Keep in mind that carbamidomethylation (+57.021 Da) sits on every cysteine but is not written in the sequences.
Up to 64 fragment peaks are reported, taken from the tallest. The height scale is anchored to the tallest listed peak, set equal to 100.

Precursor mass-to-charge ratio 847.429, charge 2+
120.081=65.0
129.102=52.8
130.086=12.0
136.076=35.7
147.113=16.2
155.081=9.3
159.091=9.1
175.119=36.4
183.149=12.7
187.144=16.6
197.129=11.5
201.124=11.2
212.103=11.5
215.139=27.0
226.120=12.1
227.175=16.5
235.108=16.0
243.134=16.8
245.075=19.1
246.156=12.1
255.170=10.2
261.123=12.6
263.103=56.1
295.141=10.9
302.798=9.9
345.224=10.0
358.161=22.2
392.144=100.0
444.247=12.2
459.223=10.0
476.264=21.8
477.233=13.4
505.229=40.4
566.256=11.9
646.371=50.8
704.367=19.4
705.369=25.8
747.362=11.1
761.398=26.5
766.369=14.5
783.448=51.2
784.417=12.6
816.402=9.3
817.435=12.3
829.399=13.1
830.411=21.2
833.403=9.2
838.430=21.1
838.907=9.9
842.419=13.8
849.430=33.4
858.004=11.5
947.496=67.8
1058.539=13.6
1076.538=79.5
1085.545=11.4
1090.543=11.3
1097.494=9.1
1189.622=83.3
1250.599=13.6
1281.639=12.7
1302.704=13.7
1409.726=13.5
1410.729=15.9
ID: FDEILEVSDGIMVAR (confidence 0.99)
Elemental formula: C74H120N18O25S
Calculated monoisotopic mass: 1692.8393 Da
Share of listed intensity explained: 59%
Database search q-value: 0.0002
Order not shown by the fragments: F1-D2, V7-S8, G10-I11
Annotated peaks:
120.081=65.0 [F immonium]
129.102=52.8 [?]
130.086=12.0 [?]
136.076=35.7 [?]
147.113=16.2 [?]
155.081=9.3 [?]
159.091=9.1 [?]
175.119=36.4 [y1]
183.149=12.7 [?]
187.144=16.6 [?]
197.129=11.5 [?]
201.124=11.2 [?]
212.103=11.5 [?]
215.139=27.0 [internal EI-28]
226.120=12.1 [?]
227.175=16.5 [internal IL]
235.108=16.0 [a2]
243.134=16.8 [internal EI]
245.075=19.1 [internal DE]
246.156=12.1 [y2]
255.170=10.2 [?]
261.123=12.6 [?]
263.103=56.1 [b2]
295.141=10.9 [?]
302.798=9.9 [?]
345.224=10.0 [y3]
358.161=22.2 [internal DEI]
392.144=100.0 [b3]
444.247=12.2 [?]
459.223=10.0 [?]
476.264=21.8 [y4]
477.233=13.4 [a4]
505.229=40.4 [b4]
566.256=11.9 [?]
646.371=50.8 [y6]
704.367=19.4 [?]
705.369=25.8 [?]
747.362=11.1 [b6]
761.398=26.5 [y7]
766.369=14.5 [?]
783.448=51.2 [?]
784.417=12.6 [?]
816.402=9.3 [?]
817.435=12.3 [?]
829.399=13.1 [?]
830.411=21.2 [y8-18]
833.403=9.2 [?]
838.430=21.1 [p-18^2+]
838.907=9.9 [p-17^2+]
842.419=13.8 [?]
849.430=33.4 [?]
858.004=11.5 [?]
947.496=67.8 [y9]
1058.539=13.6 [y10-18]
1076.538=79.5 [y10]
1085.545=11.4 [?]
1090.543=11.3 [?]
1097.494=9.1 [?]
1189.622=83.3 [y11]
1250.599=13.6 [?]
1281.639=12.7 [?]
1302.704=13.7 [y12]
1409.726=13.5 [?]
1410.729=15.9 [?]

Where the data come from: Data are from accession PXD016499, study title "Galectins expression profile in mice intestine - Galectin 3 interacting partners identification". Species sampled: Mus musculus. Conditions of this sample: strain: C57BL/6; material: jejunum enterocytes. The peptides come from proteins digested with trypsin. How were the ions fragmented? By HCD.